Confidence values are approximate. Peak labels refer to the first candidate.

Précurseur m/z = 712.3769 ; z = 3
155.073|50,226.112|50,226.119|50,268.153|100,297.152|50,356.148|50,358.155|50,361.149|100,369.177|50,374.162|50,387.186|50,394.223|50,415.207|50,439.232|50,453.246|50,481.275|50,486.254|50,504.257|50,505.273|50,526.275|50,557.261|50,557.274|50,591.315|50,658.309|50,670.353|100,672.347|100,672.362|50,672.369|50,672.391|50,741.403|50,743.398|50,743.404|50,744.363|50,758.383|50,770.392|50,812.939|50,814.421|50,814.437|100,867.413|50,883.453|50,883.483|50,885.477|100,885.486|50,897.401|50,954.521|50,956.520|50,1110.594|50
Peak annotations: 672.362 y6 | 743.398 y7 | 814.437 y8 | 885.477 y9 | 956.520 y10 | 1110.594 y12 | 591.315 y13 2+ | 481.275 b6 | 770.392 b9 | 883.483 b10 | 954.521 b11 | 387.186 y3-H2O | 486.254 y4-H2O | 226.119 internal APG | 415.207 internal PVAM(ox) | 439.232 internal PGAAAA
Shortlist:
1) AAAPVAM(ox)AAIAAPGAAAAPAVEEK (0.90)
PTMs: oxidation on M7 | Error: -0.2 ppm | Backbone bonds with an ion: 10 of 23 | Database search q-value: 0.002 | From protein: Uncharacterized protein (CHLRE_13g581650v5, A0A2K3D0E8) | Protein positions: 69-92 | Taxon: Chlamydomonas reinhardtii | Neutral mass: 2134.109 Da

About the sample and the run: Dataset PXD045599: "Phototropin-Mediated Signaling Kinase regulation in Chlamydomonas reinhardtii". This one is from Chlamydomonas reinhardtii. The protein sample was treated with trypsin for digestion. The peptides were measured on TripleTOF 5600.